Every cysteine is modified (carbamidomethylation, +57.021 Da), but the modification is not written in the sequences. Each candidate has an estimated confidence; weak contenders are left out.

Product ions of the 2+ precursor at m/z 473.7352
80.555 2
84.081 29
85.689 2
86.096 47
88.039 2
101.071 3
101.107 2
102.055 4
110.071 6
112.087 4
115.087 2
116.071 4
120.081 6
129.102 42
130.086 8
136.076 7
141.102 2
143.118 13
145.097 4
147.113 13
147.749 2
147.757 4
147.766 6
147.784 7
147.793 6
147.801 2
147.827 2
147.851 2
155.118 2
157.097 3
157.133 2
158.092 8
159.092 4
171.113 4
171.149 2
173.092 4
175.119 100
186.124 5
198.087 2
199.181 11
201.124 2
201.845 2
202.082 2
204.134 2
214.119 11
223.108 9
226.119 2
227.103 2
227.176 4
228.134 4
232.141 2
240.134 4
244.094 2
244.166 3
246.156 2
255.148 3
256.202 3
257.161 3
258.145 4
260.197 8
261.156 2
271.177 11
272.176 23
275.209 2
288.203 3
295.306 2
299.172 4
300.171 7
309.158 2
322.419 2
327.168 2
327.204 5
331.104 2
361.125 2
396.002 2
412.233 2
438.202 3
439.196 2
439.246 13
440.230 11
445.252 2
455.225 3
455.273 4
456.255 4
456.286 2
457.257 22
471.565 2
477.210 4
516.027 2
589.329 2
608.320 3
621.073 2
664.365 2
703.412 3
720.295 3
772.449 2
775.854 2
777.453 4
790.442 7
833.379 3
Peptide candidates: not identified
Neutral mass: 945.456 Da

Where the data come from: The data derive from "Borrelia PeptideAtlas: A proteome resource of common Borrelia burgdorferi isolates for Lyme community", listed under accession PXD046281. Taxonomy: Borreliella burgdorferi. Sample details: run type: fraction series; strain: B31-5A4; extract: total proteome, high pH reversed-phase fractionation; fraction: fraction 3.